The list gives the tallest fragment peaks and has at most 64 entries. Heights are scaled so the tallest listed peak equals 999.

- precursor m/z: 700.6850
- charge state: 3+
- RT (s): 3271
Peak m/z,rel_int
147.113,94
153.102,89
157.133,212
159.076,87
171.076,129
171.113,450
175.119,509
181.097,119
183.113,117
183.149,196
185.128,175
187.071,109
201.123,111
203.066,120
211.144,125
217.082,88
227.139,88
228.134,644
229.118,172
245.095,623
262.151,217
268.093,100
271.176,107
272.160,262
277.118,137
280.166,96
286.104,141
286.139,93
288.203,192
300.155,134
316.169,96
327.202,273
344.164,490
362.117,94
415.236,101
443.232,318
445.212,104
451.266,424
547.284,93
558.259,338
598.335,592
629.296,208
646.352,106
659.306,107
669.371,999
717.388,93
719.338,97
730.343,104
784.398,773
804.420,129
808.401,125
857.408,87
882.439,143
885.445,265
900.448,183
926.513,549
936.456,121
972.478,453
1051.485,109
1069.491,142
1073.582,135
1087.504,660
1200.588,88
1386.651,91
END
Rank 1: GITPM(ox)VVDAIDSTDAFYLR (near certain, 99%)
PTMs: oxidation on M5
Chemical formula: C93H146N22O31S
Theoretical neutral mass: 2099.0245 Da
Precursor error: +4.1 ppm
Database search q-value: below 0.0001
Protein: Pyruvate kinase (pykF, B6EM22)
Organism: Aliivibrio salmonicida
Neutral mass: 2099.033 Da
Order not fixed by the main ion series: G1-I2, P4-V7, D8-A9
Peak assignments: {"y5": 669.371, "y6": 784.398, "y9": 1087.504, "internal-PM(ox)": 245.095, "y4": 598.335, "y1": 175.119, "internal-PM(ox)V": 344.164, "y8": 972.478, "b2": 171.113, "y3": 451.266, "internal-PM(ox)VVD": 558.259, "internal-PM(ox)VV": 443.232, "y7": 885.445, "b3": 272.160, "internal-AI-28": 157.133, "internal-PM(ox)VVDA": 629.296, "y2": 288.203, "b9": 900.448, "internal-AI": 185.128, "internal-ID": 229.118, "b9-18": 882.439, "y9-18": 1069.491, "internal-DAI": 300.155, "internal-DS": 203.066, "internal-ID-28": 201.123, "internal-DA": 187.071, "y2-17": 271.176, "internal-TPM(ox)V": 445.212, "internal-VDA": 286.139, "y12": 1386.651, "b2-18": 153.102, "internal-TD": 217.082, "y10": 1200.588, "y15-18^2": 857.408, "internal-DA-28": 159.076}

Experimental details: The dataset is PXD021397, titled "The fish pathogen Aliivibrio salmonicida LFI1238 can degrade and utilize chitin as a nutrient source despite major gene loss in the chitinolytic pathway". Sample from Aliivibrio salmonicida LFI1238. Experimental condition: strain: LFI1238; medium: minimal medium with 1% beta-chitin as sole carbon source; time: mid-exponential phase. The peptides result from digestion with trypsin. Mass spectrometer Q Exactive, fragmentation HCD.